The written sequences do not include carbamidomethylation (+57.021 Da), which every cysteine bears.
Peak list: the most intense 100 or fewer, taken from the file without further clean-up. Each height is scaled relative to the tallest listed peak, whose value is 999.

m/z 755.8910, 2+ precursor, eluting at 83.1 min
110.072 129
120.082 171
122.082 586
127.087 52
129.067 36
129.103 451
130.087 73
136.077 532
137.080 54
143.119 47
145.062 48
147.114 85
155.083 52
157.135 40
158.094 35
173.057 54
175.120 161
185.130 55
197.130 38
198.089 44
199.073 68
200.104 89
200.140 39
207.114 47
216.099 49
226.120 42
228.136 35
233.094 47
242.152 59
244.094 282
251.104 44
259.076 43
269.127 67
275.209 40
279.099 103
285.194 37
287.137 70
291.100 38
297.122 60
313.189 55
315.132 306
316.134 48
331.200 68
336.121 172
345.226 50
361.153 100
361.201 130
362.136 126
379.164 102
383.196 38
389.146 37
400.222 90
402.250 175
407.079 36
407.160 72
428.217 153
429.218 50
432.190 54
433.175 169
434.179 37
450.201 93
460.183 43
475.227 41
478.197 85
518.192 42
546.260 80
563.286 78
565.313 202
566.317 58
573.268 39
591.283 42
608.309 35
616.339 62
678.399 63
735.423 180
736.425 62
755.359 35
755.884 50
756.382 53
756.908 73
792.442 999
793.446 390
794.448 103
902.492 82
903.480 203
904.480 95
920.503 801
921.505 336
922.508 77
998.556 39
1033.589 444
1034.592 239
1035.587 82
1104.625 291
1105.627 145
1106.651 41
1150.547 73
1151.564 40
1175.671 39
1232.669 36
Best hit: YN[Deamidated]GAALQGGLYGGLR
Confidence in the match: 99%
Modifications: deamidation on N2
Calculated mass: 1509.7576 Da
Precursor error: +6.5 ppm
Share of listed intensity explained: 65%
Bond coverage: 12 of 14
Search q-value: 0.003
Protein: Uncharacterized protein (8025896, B7P7W2)
Residues: 516-530
Protein's organism: Ixodes scapularis
Observed mass: 1509.767 Da
Labelled peaks: 129.07 (internal GA), 136.08 (Y immonium), 137.08 (Y immonium isotope), 145.06 (internal N[Deamidated]G-CO), 157.14 (internal AL-CO), 158.09 (y1-NH3), 173.06 (internal N[Deamidated]G), 175.12 (y1), 185.13 (internal AL), 200.10 (internal GAA), 228.14 (internal GGL), 242.15 (internal LQ), 244.09 (internal N[Deamidated]GA), 251.10 (a2), 279.10 (b2), 313.19 (internal ALQ), 315.13 (internal N[Deamidated]GAA), 316.13 (internal N[Deamidated]GAA isotope), 336.12 (b3), 345.23 (y3), 379.16 (a4), 389.15 (b4-H2O), 402.25 (y4), 407.16 (b4), 450.20 (a5), 460.18 (b5-H2O), 478.20 (b5), 563.29 (a6), 565.31 (y5), 566.32 (y5 isotope), 573.27 (b6-H2O), 591.28 (b6), 678.40 (y6), 735.42 (y7), 736.43 (y7 isotope), 792.44 (y8), 793.45 (y8 isotope), 794.45 (y8 2nd isotope), 903.48 (y9-NH3), 904.48 (y9-NH3 isotope), 920.50 (y9), 921.51 (y9 isotope), 922.51 (y9 2nd isotope), 1033.59 (y10), 1034.59 (y10 isotope), 1035.59 (y10 2nd isotope), 1104.63 (y11), 1105.63 (y11 isotope), 1175.67 (y12)

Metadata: Species listed for the study: Ixodes scapularis and Oryctolagus cuniculus. Laser-captured cement from skin cryosections extracted in urea buffer, reduced (TCEP), alkylated (iodoacetamide), trypsin-digested in solution; nanoflow reversed-phase C18 LC-MS/MS on Easy NanoLC II with Q Exactive, searched against tick and rabbit proteins. Sample details: extract: urea protein extract, trypsin digest. Digested with trypsin. Source instrument: Q Exactive HF.